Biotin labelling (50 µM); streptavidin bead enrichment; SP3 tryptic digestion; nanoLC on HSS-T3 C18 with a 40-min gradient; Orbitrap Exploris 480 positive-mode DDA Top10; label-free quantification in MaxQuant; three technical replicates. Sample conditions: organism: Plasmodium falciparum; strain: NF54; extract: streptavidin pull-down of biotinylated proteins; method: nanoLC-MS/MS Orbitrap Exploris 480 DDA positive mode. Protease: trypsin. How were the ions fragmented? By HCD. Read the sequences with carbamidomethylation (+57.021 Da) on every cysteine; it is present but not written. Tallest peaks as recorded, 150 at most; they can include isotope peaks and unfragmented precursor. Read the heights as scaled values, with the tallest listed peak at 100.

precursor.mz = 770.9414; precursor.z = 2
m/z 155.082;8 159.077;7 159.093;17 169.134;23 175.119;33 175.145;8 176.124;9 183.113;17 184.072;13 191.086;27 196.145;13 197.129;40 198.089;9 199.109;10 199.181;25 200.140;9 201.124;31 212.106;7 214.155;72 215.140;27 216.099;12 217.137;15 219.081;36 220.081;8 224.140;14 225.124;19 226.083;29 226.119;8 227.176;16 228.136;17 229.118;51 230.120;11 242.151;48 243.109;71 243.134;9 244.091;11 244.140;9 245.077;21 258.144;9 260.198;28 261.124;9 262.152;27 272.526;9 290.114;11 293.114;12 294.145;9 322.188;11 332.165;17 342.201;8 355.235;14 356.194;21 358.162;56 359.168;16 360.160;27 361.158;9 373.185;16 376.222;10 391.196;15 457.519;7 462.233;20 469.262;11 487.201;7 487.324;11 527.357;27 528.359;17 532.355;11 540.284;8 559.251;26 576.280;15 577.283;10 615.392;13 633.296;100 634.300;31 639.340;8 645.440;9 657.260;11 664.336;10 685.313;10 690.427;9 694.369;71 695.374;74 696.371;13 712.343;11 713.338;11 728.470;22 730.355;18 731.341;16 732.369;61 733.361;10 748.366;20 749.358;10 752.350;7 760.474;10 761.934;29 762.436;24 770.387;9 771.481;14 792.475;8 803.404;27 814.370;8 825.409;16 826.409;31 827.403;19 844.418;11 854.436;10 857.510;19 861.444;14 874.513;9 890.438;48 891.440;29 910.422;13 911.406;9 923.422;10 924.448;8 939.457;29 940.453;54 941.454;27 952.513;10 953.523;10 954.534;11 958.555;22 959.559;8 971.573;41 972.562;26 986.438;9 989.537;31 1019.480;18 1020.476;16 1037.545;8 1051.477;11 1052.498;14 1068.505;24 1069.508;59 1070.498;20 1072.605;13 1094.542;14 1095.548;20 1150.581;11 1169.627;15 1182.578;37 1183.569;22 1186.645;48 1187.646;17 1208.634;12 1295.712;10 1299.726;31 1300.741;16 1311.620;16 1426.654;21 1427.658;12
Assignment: QLINNTELQNLLK 99%
Modified residues: none | Calculated mass: 1539.8621 Da | Mass error: +4.0 ppm | Order not fixed by the main ion series: Q1-L2, L8-Q9, N10-L11, L12-K13
Labelled peaks: a2 (214.16) | b2 (242.15) | y10 (1186.65) | y11 (1299.73) | parent-H2O++ (761.93) | y2 (260.20) | parent-H2O++ 13C (762.44) | y6 (728.47) | y8 (958.56) | y7 (857.51) | b2-NH3 (225.12) | y10 13C (1187.65) | y10-NH3 (1169.63) | b2-H2O (224.14) | b3 (355.24) | y9 (1072.61) | y4 (487.32) | b10-H2O (1150.58) | y8 13C (959.56)